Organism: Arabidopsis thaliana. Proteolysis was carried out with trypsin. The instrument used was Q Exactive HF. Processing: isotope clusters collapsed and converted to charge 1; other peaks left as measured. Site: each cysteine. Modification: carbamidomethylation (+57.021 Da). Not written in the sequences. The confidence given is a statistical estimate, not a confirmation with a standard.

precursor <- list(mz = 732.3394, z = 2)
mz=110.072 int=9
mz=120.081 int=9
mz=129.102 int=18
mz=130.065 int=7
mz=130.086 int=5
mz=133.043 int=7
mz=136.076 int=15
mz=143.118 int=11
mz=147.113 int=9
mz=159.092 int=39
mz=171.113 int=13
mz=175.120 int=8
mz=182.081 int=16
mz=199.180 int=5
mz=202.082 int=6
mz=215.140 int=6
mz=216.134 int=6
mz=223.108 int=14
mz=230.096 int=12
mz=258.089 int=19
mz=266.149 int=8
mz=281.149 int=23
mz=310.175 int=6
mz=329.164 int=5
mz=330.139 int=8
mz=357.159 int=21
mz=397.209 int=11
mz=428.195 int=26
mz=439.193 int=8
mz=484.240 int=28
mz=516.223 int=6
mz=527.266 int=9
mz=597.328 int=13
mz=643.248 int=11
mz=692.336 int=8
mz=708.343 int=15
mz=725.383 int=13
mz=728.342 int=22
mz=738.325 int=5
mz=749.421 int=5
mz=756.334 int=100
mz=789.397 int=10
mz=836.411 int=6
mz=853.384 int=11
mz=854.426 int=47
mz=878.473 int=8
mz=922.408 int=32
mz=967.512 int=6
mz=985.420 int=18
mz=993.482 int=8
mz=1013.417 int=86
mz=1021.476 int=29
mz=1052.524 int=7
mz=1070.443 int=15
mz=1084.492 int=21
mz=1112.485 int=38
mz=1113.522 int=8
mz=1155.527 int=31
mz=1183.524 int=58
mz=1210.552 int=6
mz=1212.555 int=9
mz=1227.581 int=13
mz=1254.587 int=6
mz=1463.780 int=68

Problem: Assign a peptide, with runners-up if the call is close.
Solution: TAHEM(ox)GIPCVAVY
Certainty: 0.99

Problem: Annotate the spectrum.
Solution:
mz,ion
110.072,imm. H
133.043,imm. C(cam)
136.076,imm. Y
182.081,y1
281.149,y2
357.159,internal PCV
428.195,internal GIPC
439.193,b4
527.266,internal PCVAV
643.248,b6
692.336,b7-CH4SO
708.343,y6
728.342,a7
738.325,b7-H2O
756.334,b7
853.384,b8
985.420,a9
1013.417,b9
1084.492,a10
1112.485,b10
1155.527,a11
1183.524,b11
1227.581,y11-CH4SO

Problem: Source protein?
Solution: Biotin carboxylase, chloroplastic (CAC2, O04983), residues 92 to 104 (other genes whose proteins hold it: 4).

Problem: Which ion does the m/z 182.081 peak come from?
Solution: You are looking at y1 at m/z 182.081, which corresponds to the last residue (Y), charge 1+.

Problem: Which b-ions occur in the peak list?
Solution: b4, b6, b7, b8, b9, b10 and b11.